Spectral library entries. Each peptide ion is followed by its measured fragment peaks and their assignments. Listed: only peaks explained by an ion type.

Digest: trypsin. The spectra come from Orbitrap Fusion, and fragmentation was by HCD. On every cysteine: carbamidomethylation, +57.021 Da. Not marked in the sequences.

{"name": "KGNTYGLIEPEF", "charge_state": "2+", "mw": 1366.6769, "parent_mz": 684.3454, "data": [[120.081, 344, "immonium F"], [136.076, 125, "immonium Y"], [166.086, 226, "y1"], [171.113, 48, "int GL"], [199.108, 428, "int EP-28"], [209.092, 61, "int EP-18"], [215.138, 68, "int IE-28"], [227.103, 895, "int EP"], [243.134, 56, "int IE"], [277.118, 346, "y2-18"], [295.128, 111, "y2"], [374.171, 131, "y3-18"], [392.181, 999, "y3"], [521.226, 52, "y4"], [564.278, 60, "b5"], [621.301, 59, "b6"], [706.384, 48, "a7"], [734.386, 215, "b7"], [819.470, 60, "a8"], [847.468, 323, "b8"], [958.496, 72, "b9-18"], [976.508, 765, "b9"], [1202.608, 138, "b11"]]}
Match probability: 99%

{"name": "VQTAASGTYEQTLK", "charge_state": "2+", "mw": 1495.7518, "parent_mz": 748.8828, "data": [[129.102, 88, "y1-18"], [145.097, 59, "int TA-28"], [147.112, 77, "y1"], [173.092, 81, "int TA"], [200.139, 92, "a2"], [211.108, 454, "b2-17"], [212.103, 68, "int QT-18"], [226.118, 60, "int TAA-18"], [228.134, 999, "b2"], [230.113, 86, "int QT"], [244.129, 187, "int TAA"], [260.197, 76, "y2"], [311.171, 204, "b3-18"], [312.156, 46, "b3-17"], [329.181, 271, "b3"], [343.198, 47, "int QTL"], [361.245, 103, "y3"], [372.188, 120, "int QTAA"], [382.208, 162, "b4-18"], [400.219, 66, "b4"], [453.245, 73, "b5-18"], [471.255, 48, "b5"], [489.302, 159, "y4"], [513.763, 48, "y9^2"], [540.274, 61, "b6-18"], [618.341, 124, "y5"], [690.343, 105, "y13-18^2"], [739.874, 97, "prec-18^2"], [781.410, 139, "y6"], [882.453, 135, "y7"], [939.476, 416, "y8"], [1008.499, 93, "y9-18"], [1026.509, 715, "y9"], [1079.538, 47, "y10-18"], [1097.545, 576, "y10"], [1168.586, 389, "y11"], [1251.622, 83, "y12-18"], [1252.610, 80, "y12-17"], [1269.630, 929, "y12"]]}
Match probability: 99%